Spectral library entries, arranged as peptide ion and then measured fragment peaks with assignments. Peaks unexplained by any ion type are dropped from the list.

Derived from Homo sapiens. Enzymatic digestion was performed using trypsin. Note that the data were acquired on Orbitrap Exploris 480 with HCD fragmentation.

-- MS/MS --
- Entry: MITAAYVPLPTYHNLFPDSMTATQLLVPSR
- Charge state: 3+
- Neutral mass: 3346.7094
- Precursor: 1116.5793
           M/Z  Abundance [%]            Ion
       136.076             16         imm. Y
       173.092              9         int TA
       175.120             11             y1
       211.144              7         int PL
       217.137             49             a2
       244.130             20        int TAA
       245.131             23             b2
       306.145              9        int AAY
       328.168             14         b3-H2O
       346.179             17             b3
       359.204             64             y3
       399.207             13         b4-H2O
       407.194             13       int TAAY
       417.217             12             b4
       458.272             19             y4
       460.257              9             a5
       488.250             27             b5
       571.354             11             y5
       613.273              9      int PTYHN
       633.308             10         b6-H2O
       651.313             15             b6
       684.445              7             y6
       709.362             17     int PLPTYH
       812.497              7             y7
       823.414              9     y15-NH3 2+
       913.541              8             y8
       936.497             15     y17-H2O 2+
       984.578              8             y9
      1085.618             15            y10
      1194.602             41         y21 2+
      1290.676              8     y23-H2O 2+
      1291.149             12     y23-NH3 2+
      1299.674             66         y23 2+
      1303.697             24            y12
      1418.724              7            y13
      1430.742             12         y25 2+
      1515.784            100            y14
      1662.852             37            y15
      1775.957             13            y16
      1889.974             18            y17
      2027.013              9            y18
      2027.996             13        b18-NH3
Match probability: 99%

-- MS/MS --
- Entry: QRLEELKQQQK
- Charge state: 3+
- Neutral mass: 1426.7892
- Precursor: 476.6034
           M/Z  Abundance [%]            Ion
       129.102            100         y1-H2O
       130.086             16         y1-NH3
       147.113             18             y1
       257.160              4         y2-H2O
       258.145              9         y2-NH3
       268.140              5         b2-NH3
       328.673              5          b5 2+
       330.196              7          y5 2+
       386.207              6         y3-NH3
       386.736             12          y6 2+
       470.596              4 precursor-H2O 3+
       470.931             20 precursor-NH3 3+
       504.285              7      b8-H2O 2+
       504.780              9      b8-NH3 2+
       510.267              5         b4-NH3
       513.280             17         y4-H2O
       514.261             15         y4-NH3
       527.295             15             b4
       531.290             14             y4
       577.316              7          b9 2+
       628.339             10             a5
       638.323              4         b5-H2O
       639.312             10         b5-NH3
       641.361              4         b10 2+
       642.357              9         y5-NH3
       656.335             56             b5
       659.387             15             y5
       741.428              9             a6
       751.407              4         b6-H2O
       752.397              6         b6-NH3
       769.416             26             b6
       897.513              8             b7
      1008.554              4         b8-NH3
Match probability: 99%

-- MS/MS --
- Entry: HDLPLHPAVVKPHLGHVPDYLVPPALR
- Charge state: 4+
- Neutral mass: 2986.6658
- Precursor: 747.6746
           M/Z  Abundance [%]            Ion
       136.075             48         imm. Y
       175.119             38             y1
       253.092             29             b2
       268.165             19        int PAV
       357.190             16          b6 2+
       366.177             17             b3
       376.151             14        int PDY
       403.230             14         b11 3+
       441.236             17          b8 2+
       489.231             12       int PDYL
       490.767             27          b9 2+
       553.346             85             y5
       576.315             43             b5
       583.663             20         b16 3+
       616.688             16         b17 3+
       617.020             21     b17 3+ 13C
       652.419             19             y6
       687.381             14         b19 3+
       713.371             29             b6
       924.525             13         b17 2+
       925.029             24     b17 2+ 13C
       928.560             16             y8
      1079.614             18            b10
      1138.141             13         y21 2+
      1140.642            100            y10
Match probability: 99%

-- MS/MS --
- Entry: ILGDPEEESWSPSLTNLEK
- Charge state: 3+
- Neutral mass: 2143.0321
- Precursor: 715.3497
           M/Z  Abundance [%]            Ion
       129.102             24         y1-H2O
       130.085             10         y1-NH3
       147.113             17             y1
       159.092             95         imm. W
       199.181             44             a2
       227.176             23             b2
       272.124             21        int SPS
       356.146             23        int PEE
       399.222             15             b4
       451.254             47          y8 2+
       485.187             26       int PEEE
       503.287             11             y4
       604.331             23             y5
       717.414             18             y6
       754.361             10             b7
       804.448             38             y7
       901.500            100             y8
       952.428             12         b9-H2O
       970.443             17             b9
       988.530             39             y9
      1174.604              9            y10
Match probability: 99%